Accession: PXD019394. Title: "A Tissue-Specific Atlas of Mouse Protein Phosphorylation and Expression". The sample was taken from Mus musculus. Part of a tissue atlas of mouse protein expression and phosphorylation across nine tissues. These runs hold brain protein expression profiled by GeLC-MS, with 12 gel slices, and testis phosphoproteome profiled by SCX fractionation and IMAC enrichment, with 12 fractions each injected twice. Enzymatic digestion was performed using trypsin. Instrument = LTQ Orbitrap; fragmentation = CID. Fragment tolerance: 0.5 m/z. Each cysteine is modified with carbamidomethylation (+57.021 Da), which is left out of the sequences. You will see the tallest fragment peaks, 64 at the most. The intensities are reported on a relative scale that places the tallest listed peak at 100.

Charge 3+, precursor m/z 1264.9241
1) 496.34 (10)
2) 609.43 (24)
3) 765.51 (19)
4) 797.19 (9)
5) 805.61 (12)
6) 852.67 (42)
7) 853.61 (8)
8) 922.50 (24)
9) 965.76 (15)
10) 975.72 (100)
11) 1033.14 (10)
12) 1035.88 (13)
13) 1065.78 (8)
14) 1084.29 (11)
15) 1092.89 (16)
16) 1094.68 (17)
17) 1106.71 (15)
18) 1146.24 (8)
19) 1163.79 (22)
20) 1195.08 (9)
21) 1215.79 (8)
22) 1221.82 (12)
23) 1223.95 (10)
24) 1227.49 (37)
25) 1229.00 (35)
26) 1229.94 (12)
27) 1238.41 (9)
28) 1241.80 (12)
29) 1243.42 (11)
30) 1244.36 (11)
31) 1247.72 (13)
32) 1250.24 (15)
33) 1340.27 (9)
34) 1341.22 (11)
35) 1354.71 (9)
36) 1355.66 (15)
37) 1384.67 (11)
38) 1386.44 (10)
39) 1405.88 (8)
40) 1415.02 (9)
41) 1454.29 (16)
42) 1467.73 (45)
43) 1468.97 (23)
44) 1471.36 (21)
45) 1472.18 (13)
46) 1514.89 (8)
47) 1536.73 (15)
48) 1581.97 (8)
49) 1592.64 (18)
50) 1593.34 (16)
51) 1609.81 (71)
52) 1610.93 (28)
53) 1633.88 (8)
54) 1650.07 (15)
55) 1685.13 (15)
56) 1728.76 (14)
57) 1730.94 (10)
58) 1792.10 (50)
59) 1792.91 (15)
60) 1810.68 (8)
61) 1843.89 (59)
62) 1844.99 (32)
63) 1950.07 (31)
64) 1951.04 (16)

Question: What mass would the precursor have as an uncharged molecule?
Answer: Take the m/z, subtract 1.00728, multiply what remains by 3, and you get 3791.750 Da.

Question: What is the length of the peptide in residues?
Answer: 33 amino acid residues.

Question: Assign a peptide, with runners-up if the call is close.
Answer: {"IPPNFEVSHDFAINFDPENPECEEISGVIASYR": "99%"}

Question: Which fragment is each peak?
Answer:
- 975.72: y17^2
- 1609.81: y14
- 1843.89: b16
- 1792.10: y31^2
- 1467.73: b13
- 852.67: y8
- 1227.49: y32^3
- 1844.99: b16 13C
- 1950.07: y17
- 1610.93: y14 13C
- 922.50: b16^2
- 609.43: y5
- 1163.79: y20^2
- 1471.36: b25^2
- 765.51: y7
- 1094.68: y10
- 1092.89: b19^2
- 1951.04: y17 13C
- 1685.13: b30^2
- 965.76: y9
- 1106.71: y19^2
- 1728.76: b31^2 or b15
- 1035.88: b18^2
- 805.61: y14^2
- 1341.22: b23-H2O^2
- 496.34: y4
- 1033.14: y18^2
- 1354.71: b12
- 1415.02: b24^2
- 1195.08: y31^3
- 1405.88: b24-H2O^2
- 1581.97: b14
- 853.61: y8 13C
- 1514.89: b26^2

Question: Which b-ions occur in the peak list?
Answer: b12, b13, b14, b16, b18, b19, b24, b25, b26 and b30.

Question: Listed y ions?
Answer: y4, y5, y7, y8, y9, y10, y14, y17, y18, y19, y20, y31 and y32.

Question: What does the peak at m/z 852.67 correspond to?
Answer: It is y8 at m/z 852.67: the last 8 residues (SGVIASYR), charge 1+.